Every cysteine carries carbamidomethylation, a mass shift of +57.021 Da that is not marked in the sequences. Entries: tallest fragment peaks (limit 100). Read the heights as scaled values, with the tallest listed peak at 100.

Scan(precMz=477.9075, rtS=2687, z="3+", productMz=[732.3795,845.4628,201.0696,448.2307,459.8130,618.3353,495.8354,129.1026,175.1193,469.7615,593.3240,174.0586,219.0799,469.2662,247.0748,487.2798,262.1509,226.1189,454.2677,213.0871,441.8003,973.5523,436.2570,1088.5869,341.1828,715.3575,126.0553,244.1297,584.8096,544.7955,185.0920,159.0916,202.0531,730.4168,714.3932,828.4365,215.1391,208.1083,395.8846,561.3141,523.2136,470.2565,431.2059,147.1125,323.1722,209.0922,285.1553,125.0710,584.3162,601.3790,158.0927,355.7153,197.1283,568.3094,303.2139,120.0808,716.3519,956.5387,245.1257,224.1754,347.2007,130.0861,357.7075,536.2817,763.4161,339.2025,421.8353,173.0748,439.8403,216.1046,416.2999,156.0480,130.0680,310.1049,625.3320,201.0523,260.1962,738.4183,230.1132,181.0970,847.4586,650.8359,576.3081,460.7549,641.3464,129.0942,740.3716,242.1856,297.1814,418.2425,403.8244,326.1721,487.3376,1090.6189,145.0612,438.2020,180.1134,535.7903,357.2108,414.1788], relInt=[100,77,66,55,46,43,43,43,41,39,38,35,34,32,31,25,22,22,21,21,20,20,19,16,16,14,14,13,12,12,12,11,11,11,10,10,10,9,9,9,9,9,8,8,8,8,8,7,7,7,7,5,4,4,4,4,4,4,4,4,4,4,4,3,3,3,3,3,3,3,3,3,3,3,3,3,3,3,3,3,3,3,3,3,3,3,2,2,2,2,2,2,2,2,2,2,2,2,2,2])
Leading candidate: MDPDKLNGLWSR
How sure: confident, 99%
Alternatives: none
Modifications: none
Calculated mass: 1430.6976 Da
Precursor mass error: +2.1 ppm
Explained intensity: 55%
Bond coverage: 11 of 11
From protein: Torsin-1A-interacting protein 1 (TOR1AIP1, Q5JTV8)
Observed mass: 1430.701 Da
Order taken from the database: none
Marked peaks: 158.09 [y1-NH3] | 159.09 [immonium W] | 175.12 [y1] | 185.09 [internal DP-CO] | 213.09 [internal DP] | 216.10 [y3-NH3++] | 219.08 [a2] | 242.19 [internal KL] | 244.13 [internal DK] | 245.13 [y2-NH3] | 247.07 [b2] | 262.15 [y2] | 285.16 [internal LNG] | 341.18 [internal PDK] | 357.21 [internal DKL] | 395.88 [y10+++] | 431.21 [y3-NH3] | 448.23 [y3] | 454.27 [internal PDKL] | 487.28 [y8++] | 535.79 [y9-H2O++] | 536.28 [y9-NH3++] | 544.80 [y9++] | 561.31 [y4] | 568.31 [internal PDKLN] | 584.32 [y10-H2O++] | 584.81 [y10-NH3++] | 593.32 [y10++] | 618.34 [y5] | 625.33 [internal PDKLNG] | 650.84 [y11++] | 715.36 [y6-NH3] | 716.35 [precursor++] | 732.38 [y6] | 828.44 [y7-NH3] | 845.46 [y7] | 956.54 [y8-NH3] | 973.55 [y8] | 1088.59 [y9]

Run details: organism=Homo sapiens. Dissociation method: HCD.